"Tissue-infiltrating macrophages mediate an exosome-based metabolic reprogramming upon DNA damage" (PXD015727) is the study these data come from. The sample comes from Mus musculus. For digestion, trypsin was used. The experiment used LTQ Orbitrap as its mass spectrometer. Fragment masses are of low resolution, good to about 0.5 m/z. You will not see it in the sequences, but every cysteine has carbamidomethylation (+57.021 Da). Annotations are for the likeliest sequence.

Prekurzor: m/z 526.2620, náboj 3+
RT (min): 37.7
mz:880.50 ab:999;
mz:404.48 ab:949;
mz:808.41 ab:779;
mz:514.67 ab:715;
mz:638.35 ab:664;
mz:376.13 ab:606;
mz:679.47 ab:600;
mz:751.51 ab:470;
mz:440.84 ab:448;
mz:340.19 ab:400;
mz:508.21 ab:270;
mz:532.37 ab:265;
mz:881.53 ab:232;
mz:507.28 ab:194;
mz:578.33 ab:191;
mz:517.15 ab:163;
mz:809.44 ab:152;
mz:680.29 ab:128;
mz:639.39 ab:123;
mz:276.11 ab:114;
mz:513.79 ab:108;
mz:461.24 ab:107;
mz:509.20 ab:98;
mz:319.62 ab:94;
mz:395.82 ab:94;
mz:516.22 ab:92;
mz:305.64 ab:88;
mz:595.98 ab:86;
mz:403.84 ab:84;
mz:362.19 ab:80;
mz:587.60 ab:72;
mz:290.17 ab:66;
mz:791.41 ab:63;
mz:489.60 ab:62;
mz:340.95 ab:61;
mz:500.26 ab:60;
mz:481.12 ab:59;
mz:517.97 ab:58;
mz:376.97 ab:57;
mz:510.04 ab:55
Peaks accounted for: 290.17 y2; 404.48 y3; 532.37 y4; 679.47 y5; 340.19 y5^2+; 808.41 y6; 461.24 y7^2+; 595.98 y9^2+; 791.41 y6-NH3; 395.82 y6-H2O^2+; 440.84 y10^3+ or b8-H2O^2+; 680.29 y5 13C; 809.44 y6 13C
Plausible peptides:
1. EGAERLLEFQNDR (99%)
Elemental formula: C66H105N21O24
Mass error: +0.0 ppm
Share of listed intensity explained: 41%
Cleavages seen: 7 of 12
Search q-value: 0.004
Observed mass: 1575.764 Da
Order not shown by the fragments: E1-E4, R5-L6, D12-R13